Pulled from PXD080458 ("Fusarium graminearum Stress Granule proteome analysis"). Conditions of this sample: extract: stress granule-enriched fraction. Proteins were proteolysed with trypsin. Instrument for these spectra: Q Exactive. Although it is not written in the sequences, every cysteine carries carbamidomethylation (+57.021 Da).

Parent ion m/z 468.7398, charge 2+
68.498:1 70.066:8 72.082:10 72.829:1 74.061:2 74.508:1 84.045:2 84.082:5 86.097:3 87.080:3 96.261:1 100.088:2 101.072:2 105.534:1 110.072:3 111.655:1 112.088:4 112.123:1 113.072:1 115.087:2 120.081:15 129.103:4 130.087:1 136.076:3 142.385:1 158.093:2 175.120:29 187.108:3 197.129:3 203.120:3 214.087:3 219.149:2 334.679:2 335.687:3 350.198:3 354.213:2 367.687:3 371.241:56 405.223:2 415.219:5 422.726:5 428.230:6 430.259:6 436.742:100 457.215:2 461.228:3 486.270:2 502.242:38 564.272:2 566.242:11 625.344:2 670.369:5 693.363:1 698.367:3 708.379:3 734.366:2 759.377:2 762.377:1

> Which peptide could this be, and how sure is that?
1) FM[Oxidation]RDPVR (prob. 85%)
2) another sequence or form (prob. 15%)

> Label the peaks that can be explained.
y1+ = 175.120; y3+ = 371.241; y4+ = 486.270; b4+ = 566.242; y1-NH3+ = 158.093; y3-NH3+ = 354.213; y5-NH3+ = 625.344; b4-CH4SO+ = 502.242; parent-CH4SO++ = 436.742; P immonium = 70.066; V immonium = 72.082; R-NH3 immonium = 112.088; F immonium = 120.081

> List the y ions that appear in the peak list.
y1, y3 and y4.

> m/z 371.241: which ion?
That's y3+ at m/z 371.241, in other words the last 3 residues (PVR), charge 1+.

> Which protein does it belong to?
ATP-dependent RNA helicase eIF4A (FUG_LOCUS477295, A0A2H3FMM2, Gibberella zeae), residues 217 to 223.

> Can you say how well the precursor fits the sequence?
The theoretical m/z is 468.7396, which gives an error of +0.3 ppm.